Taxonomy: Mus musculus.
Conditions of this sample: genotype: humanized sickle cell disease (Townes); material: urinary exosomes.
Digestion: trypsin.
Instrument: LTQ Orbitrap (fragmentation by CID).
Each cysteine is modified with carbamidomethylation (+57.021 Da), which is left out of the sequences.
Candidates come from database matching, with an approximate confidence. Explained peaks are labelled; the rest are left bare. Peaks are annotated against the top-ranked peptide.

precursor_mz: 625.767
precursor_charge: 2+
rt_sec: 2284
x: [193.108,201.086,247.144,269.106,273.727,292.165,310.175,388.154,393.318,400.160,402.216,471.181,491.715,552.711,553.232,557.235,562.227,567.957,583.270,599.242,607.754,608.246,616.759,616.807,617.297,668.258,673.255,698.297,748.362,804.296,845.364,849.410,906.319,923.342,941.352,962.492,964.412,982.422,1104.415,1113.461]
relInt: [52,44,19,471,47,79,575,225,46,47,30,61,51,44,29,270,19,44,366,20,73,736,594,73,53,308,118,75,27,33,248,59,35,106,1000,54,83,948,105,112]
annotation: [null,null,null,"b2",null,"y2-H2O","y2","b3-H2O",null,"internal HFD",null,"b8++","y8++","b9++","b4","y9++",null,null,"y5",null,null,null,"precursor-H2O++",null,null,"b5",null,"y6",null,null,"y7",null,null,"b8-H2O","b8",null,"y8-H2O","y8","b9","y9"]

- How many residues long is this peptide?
  10 residues in total.

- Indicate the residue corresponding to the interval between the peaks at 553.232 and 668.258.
  A residue mass of 115.027, that of aspartate (D), matches the observed gap of 115.026.

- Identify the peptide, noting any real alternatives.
  HMHFDGTDYK (99%)

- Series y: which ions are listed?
  y2, y5, y6, y7, y8 and y9.